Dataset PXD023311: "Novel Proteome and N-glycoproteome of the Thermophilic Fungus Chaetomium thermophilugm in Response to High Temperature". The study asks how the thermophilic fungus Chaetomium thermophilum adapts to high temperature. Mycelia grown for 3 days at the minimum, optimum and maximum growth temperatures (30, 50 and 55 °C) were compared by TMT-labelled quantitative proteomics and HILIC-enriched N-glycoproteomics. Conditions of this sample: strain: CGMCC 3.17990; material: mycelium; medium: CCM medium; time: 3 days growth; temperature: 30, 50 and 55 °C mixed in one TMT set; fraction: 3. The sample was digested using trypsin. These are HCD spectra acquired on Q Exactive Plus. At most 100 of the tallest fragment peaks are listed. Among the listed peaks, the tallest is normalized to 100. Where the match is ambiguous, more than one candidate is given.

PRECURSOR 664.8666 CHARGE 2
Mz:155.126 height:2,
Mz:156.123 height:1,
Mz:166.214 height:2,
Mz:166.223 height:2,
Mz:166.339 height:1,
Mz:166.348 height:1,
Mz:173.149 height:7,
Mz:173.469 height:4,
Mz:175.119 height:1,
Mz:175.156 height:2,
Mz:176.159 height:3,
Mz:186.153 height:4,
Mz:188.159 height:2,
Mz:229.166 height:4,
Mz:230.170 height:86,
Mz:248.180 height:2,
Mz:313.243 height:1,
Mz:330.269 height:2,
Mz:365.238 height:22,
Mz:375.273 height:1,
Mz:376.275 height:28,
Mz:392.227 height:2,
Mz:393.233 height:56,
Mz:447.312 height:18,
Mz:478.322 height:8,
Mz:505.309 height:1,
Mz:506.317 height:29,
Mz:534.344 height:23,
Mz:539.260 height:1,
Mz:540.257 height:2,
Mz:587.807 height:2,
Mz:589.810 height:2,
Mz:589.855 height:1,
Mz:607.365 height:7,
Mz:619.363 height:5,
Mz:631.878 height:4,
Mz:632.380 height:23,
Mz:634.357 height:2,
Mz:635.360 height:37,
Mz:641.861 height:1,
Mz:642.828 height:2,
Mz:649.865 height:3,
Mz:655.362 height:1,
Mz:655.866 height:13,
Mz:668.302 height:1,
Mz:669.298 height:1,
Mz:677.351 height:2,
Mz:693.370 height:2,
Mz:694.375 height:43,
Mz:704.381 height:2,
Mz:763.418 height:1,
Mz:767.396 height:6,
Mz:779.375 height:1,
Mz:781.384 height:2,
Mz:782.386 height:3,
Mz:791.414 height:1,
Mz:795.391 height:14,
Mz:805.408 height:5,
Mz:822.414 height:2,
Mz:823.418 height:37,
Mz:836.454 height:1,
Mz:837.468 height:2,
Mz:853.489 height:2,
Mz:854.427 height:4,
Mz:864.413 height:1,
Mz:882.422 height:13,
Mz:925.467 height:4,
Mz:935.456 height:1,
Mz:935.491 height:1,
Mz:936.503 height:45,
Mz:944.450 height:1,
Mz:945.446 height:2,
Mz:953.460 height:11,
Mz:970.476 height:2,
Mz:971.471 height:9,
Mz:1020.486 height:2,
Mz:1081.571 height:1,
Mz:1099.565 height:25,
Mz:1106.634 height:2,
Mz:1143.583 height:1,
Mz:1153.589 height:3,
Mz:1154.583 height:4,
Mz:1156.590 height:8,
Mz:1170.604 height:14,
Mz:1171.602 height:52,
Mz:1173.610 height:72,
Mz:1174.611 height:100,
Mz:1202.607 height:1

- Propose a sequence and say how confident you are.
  {"(tmt)-YLEC(cam)SAK(tmt)": 0.99}

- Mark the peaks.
  230.170 intact tag; 393.233 b1; 936.503 y6; 694.375 y4; 823.418 y5; 635.360 b3; 506.317 b2; 376.275 y1; 534.344 y3; 365.238 a1; 447.312 y2; 795.391 b4; 882.422 b5; 655.866 p-H2O 2+; 953.460 b6; 478.322 a2; 607.365 a3; 767.396 a4; 805.408 y5-H2O; 925.467 a6; 854.427 a5; 677.351 y4-NH3; 864.413 b5-H2O; 935.456 b6-H2O

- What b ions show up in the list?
  b1, b2, b3, b4, b5 and b6.

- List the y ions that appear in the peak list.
  y1, y2, y3, y4, y5 and y6.

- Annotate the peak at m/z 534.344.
  m/z 534.344 represents y3, namely the last 3 residues (SAK), charge 1+.

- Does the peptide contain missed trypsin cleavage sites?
  Zero missed sites.